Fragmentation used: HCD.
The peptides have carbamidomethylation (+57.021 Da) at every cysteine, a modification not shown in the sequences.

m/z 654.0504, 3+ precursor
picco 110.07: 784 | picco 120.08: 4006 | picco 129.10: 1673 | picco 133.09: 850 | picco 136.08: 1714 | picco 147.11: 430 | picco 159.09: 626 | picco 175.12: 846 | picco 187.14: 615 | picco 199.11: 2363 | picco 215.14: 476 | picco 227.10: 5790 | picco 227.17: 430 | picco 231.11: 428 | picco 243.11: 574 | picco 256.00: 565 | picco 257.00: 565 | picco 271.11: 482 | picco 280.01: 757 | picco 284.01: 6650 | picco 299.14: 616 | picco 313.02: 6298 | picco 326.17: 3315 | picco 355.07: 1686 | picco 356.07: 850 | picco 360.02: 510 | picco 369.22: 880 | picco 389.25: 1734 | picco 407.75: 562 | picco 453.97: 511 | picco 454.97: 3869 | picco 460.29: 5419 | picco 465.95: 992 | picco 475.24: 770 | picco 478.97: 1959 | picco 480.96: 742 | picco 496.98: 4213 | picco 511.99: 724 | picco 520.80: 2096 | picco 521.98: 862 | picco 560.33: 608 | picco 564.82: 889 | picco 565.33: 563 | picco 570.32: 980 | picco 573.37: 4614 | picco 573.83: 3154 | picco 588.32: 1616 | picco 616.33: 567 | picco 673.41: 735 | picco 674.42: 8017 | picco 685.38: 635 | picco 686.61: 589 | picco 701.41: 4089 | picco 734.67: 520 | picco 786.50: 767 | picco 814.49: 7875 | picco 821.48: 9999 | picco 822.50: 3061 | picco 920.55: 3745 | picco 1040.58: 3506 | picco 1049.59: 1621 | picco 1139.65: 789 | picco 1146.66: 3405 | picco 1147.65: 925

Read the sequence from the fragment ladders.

With a charge of 3+, the precursor at m/z 654.0504 amounts to 1959.129 Da as a neutral molecule.

Series: y; read from: C-terminus; start: water plus a proton (19.018):
y1 175.12: +156.10 = R
y3 389.25: +214.13 = a gap that fits L/I + T (order open)
y4 460.29: +71.04 = A
y5 573.37: +113.08 = L/I
y6 674.42: +101.05 = T
y7 821.48: +147.06 = F
y8 920.55: +99.07 = V
y9 1049.59: +129.04 = E
Gap between the last y ion and the whole peptide (MH+): 910.55 = residues left unassigned

b ions, from the N-terminus, starting at a proton (1.007):
b2 227.17: +226.16 = a gap consistent with L/I + L/I
b ion 588.32: +361.15 = residues left unassigned
b ion 701.41: +113.09 = L/I
b ion 814.49: +113.08 = L/I
b ion 1040.58: +226.09 = a gap that fits E + P (order open)
b ion 1139.65: +99.07 = V

Joining the ladders at b 814.49 and y 1049.59: 97.06 = P

Reading, N- to C-terminus: <gap 226.16><gap 361.15>LLPEVFTLA<gap 214.13>R (unresolved stretches are given as masses). Leu and Ile weigh the same, so both are written L.

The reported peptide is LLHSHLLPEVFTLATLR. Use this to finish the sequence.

LL weighs 226.168, for the gap of 226.16.
HSH weighs 361.150, for the gap of 361.15.
TL weighs 214.132, for the gap of 214.13.
Total: 1959.131 Da calculated, 1959.129 Da from the precursor.

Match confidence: firm
Identified fragments: 175.12 [y_1]; 389.25 [y_3]; 460.29 [y_4]; 573.37 [y_5]; 674.42 [y_6]; 821.48 [y_7]; 920.55 [y_8]; 1049.59 [y_9]; 573.83 [y_10(2+)]; 227.17 [b_2]; 588.32 [b_5]; 701.41 [b_6]; 814.49 [b_7]; 407.75 [b_7(2+)]; 1040.58 [b_9]; 520.80 [b_9(2+)]; 1139.65 [b_10]; 570.32 [b_10(2+)]; 564.82 [y_10-H2O(2+)]; 685.38 [b_12-H2O(2+)]; 560.33 [a_5]; 673.41 [a_6]; 786.50 [a_7]; 187.14 [internal TL-CO]; 199.11 [internal PE-CO]; 215.14 [internal TL]; 227.10 [internal PE]; 326.17 [internal PEV]; 475.24 [internal LHSH]; 110.07 [immonium H]; 120.08 [immonium F]